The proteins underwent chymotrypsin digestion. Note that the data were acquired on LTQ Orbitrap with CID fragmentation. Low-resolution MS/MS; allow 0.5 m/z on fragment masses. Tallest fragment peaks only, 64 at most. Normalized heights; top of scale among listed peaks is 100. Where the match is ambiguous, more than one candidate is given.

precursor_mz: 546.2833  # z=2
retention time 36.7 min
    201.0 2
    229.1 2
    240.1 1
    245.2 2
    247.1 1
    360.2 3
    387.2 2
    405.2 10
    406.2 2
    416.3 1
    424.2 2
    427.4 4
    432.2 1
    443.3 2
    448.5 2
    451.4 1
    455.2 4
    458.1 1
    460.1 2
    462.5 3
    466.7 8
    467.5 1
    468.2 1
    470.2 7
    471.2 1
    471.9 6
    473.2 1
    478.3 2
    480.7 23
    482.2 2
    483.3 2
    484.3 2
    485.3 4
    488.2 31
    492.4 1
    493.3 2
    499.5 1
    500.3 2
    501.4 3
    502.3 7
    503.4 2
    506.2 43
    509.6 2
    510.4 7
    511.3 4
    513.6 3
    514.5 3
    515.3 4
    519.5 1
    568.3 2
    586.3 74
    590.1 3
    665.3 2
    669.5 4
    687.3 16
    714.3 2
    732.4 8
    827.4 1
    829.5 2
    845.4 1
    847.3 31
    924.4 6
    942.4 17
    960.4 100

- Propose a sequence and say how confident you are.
  VFGTTPEDIL (confidence 99%)

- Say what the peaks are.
  245.2: y2, 360.2: y3, 586.3: y5, 687.3: y6, 405.2: b4, 506.2: b5, 732.4: b7, 847.3: b8, 960.4: b9, 568.3: y5-H2O, 229.1: b2-H2O, 387.2: b4-H2O, 488.2: b5-H2O, 829.5: b8-H2O, 942.4: b9-H2O, 406.2: b4 13C

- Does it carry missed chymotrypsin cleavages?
  1, namely after F2.